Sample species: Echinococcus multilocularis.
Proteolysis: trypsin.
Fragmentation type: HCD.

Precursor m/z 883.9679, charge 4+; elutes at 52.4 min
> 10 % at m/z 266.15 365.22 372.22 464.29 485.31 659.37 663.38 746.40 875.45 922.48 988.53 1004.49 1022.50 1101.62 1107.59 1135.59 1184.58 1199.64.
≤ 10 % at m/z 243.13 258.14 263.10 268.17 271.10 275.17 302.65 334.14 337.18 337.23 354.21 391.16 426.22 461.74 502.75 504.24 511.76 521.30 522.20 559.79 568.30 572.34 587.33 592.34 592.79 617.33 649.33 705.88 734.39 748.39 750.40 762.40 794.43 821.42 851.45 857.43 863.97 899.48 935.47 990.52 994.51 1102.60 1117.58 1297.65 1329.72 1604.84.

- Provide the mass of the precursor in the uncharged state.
  First m/z − 1.00728, then × 4: 3531.842 Da.

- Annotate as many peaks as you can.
  275.17 is y2 +QK | 372.22 is y3 +P | 485.31 is y4 +L | 572.34 is y5 +S | 659.37 is y6 +S | 746.40 is y7 +S | 875.45 is y8 +E | 988.53 is y9 +I | 1101.62 is y10 +L | 1604.84 is y15 | 1199.64 is y24^2 | 587.33 is b5 | 734.39 is b6 +F | 821.42 is b7 +S | 935.47 is b8 +N | 1022.50 is b9 +S | 511.76 is b9^2 | 1135.59 is b10 +L | 568.30 is b10^2 | 750.40 is b14^2 | 863.97 is b17^2 +VGA | 899.48 is b18^2 +A | 258.14 is y2-NH3 | 354.21 is y3-H2O | 857.43 is y8-H2O | 794.43 is y15-NH3^2 | 1004.49 is b9-H2O | 502.75 is b9-H2O^2 | 1117.58 is b10-H2O | 559.79 is b10-NH3^2 | 994.51 is a9 | 1107.59 is a10 | 243.13 is internal-IE | 263.10 is internal-FD | 266.15 is internal-PPA | 268.17 is internal-PAV | 334.14 is internal-AFD | 365.22 is internal-PPAV | 391.16 is internal-GAFD | 464.29 is internal-PPAVV

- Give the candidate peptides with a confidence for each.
  1) GRPYLFSNSLPPAVVGAAMGAFDLLIESSSLPQK [99%]

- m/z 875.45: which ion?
  The peak at m/z 875.45 is y8: the last 8 residues (ESSSLPQK), charge 1+.

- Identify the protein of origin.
  2 amino 3 ketobutyrate coenzyme A ligase (EmuJ_000107200, A0A087VY86), residues 290 to 323.